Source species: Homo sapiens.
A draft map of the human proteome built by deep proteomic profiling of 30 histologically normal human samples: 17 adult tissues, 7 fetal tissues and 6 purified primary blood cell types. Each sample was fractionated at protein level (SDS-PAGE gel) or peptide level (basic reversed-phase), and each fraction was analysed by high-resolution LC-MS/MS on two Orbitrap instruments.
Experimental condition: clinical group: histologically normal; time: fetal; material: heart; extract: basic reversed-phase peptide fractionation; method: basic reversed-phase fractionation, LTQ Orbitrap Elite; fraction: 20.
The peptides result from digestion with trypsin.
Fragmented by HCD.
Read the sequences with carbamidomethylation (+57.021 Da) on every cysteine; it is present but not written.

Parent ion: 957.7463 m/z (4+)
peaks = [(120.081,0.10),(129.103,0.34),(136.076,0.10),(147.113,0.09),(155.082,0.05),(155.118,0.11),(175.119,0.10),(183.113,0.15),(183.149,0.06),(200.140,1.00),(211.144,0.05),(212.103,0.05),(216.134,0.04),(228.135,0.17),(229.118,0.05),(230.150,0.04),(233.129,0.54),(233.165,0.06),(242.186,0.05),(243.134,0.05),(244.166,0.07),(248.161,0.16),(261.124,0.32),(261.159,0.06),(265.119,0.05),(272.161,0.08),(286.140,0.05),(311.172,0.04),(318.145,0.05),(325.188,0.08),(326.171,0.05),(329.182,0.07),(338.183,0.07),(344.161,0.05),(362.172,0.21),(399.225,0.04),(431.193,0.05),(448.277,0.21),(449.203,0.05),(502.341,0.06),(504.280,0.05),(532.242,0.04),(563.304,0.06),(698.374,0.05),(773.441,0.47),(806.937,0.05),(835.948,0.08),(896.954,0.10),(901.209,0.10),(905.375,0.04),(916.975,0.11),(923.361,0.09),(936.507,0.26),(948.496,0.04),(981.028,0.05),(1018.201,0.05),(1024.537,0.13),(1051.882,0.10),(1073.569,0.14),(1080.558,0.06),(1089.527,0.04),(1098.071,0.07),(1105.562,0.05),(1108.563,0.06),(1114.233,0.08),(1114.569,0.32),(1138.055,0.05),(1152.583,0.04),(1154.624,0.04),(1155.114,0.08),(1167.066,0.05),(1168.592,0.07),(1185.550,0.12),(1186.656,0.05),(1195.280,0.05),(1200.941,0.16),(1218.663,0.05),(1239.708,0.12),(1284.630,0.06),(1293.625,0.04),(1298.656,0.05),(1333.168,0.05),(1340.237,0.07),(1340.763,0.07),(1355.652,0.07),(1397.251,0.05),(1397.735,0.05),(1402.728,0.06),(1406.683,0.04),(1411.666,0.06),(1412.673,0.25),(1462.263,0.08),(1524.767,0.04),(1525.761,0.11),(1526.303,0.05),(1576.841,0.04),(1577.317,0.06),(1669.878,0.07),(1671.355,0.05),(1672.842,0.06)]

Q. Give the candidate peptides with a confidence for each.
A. NLPYTSTEEDLEKLFSKYGPLSELHYPIDSLTK - very high

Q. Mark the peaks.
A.
a2: 200.14
internal PY-CO: 233.13
y7: 773.44
y1-H2O: 129.10
internal PY: 261.12
y8: 936.51
y4: 448.28
internal PYT: 362.17
b2: 228.14
y31^3: 1200.94
y2: 248.16
y9: 1073.57
y18^2: 1024.54
y16^2: 916.98
imm(F): 120.08
imm(Y): 136.08
y1: 147.11
b3: 325.19
y29^3: 1114.23
y30^3: 1168.59
y19^2: 1098.07
y15: 1669.88
internal LF-CO: 233.17
y28^3: 1080.56
internal LF: 261.16
y5: 563.30
internal LP-CO: 183.15
y12: 1402.73
y11-NH3: 1298.66
y24^2: 1397.25
y14^2: 806.94
internal KL: 242.19
internal PID: 326.17
y10: 1186.66
y17^2: 981.03
internal LP: 211.14
internal DL: 229.12
internal GP: 155.08
internal PYTS: 449.20
y21^2: 1218.66
internal PYT-H2O: 344.16
internal LE: 243.13
internal YT: 265.12
internal YGP: 318.15
y26^2: 1526.30
y2-H2O: 230.15
y20^2: 1154.62
internal SK: 216.13

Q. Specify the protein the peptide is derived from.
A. Probable RNA-binding protein 19 (RBM19, Q9Y4C8), residues 408 to 440.

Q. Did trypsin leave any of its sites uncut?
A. Cleavage was missed after K13 and K17, for a total of 2.

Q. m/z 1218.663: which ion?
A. That peak, m/z 1218.663, is y21^2: the last 21 residues (KLFSKYGPLSELHYPIDSLTK), charge 2+.

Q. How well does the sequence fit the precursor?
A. Expected m/z 957.7371; deviation +9.6 ppm.